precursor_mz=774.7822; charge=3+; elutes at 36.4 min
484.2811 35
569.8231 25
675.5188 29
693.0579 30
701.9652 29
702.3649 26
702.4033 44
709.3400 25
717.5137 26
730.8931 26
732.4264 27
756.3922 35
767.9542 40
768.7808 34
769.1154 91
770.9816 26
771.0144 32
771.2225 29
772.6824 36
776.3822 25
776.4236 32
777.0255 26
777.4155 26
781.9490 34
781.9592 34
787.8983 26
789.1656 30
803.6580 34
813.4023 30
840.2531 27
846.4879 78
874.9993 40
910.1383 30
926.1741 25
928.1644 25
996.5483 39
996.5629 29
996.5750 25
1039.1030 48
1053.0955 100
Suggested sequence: ALPRGSRVEIEAIAVQGPFIKA
Estimated confidence: low, 60%
Other possibilities: other [low, 40%]
Interpreted peaks: 1053.0955 [b20^2] | 769.1154 [prec-NH3^3] | 996.5483 [b19^2] | 781.9592 [b15^2] | 768.7808 [prec-H2O^3] | 732.4264 [b14^2]

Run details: In terms of species, the sample is from Mus musculus. No digest: the peptides were measured without adding a protease. Mass spectrometer used: timsTOF HT.